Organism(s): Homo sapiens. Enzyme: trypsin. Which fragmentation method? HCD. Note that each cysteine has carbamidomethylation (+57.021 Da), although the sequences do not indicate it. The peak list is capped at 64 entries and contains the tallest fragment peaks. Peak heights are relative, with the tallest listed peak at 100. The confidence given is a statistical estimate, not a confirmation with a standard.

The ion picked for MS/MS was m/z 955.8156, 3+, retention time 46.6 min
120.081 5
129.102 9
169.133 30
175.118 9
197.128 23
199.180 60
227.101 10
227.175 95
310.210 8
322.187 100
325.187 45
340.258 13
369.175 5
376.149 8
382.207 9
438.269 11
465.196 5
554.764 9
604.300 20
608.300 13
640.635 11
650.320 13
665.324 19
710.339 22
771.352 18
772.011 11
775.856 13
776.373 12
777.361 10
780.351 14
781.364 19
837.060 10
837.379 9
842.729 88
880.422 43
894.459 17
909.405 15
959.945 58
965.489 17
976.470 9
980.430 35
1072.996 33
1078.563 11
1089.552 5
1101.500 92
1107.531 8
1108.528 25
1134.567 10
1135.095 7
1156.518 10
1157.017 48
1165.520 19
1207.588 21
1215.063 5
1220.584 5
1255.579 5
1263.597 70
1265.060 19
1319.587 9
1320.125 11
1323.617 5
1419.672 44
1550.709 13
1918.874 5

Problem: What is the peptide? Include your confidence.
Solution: IILPVQGPEPAAEMPDVKAEDEVDFR
Probability correct: 99%
Competing matches: none close

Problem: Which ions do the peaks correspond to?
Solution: 322.187 -> y2, 227.175 -> b2, 1101.500 -> y20^2+, 842.729 -> y23^3+, 1263.597 -> y23^2+, 199.180 -> a2, 959.945 -> y17^2+, 1157.017 -> y21-17^2+, 325.187 -> int. PVQ, 1419.672 -> y12, 880.422 -> y24^3+, 980.430 -> y8, 1072.996 -> y19^2+, 169.133 -> int. PV-28, 1108.528 -> y9, 197.128 -> int. PV, 710.339 -> y12^2+, 1207.588 -> y10, 604.300 -> y10^2+, 665.324 -> y5, 1165.520 -> y21^2+, 780.351 -> y6, 340.258 -> b3, 608.300 -> int. PVQGPE, 1550.709 -> y13, 775.856 -> y13^2+, 438.269 -> int. LPVQ, 1320.125 -> y24^2+, 227.101 -> int. PE, 1156.518 -> y21-18^2+, 554.764 -> y9^2+, 382.207 -> int. PVQG, 175.118 -> y1, 310.210 -> int. LPV, 1215.063 -> y22^2+, 369.175 -> int. EPAA, 120.081 -> imm. F, 1918.874 -> y17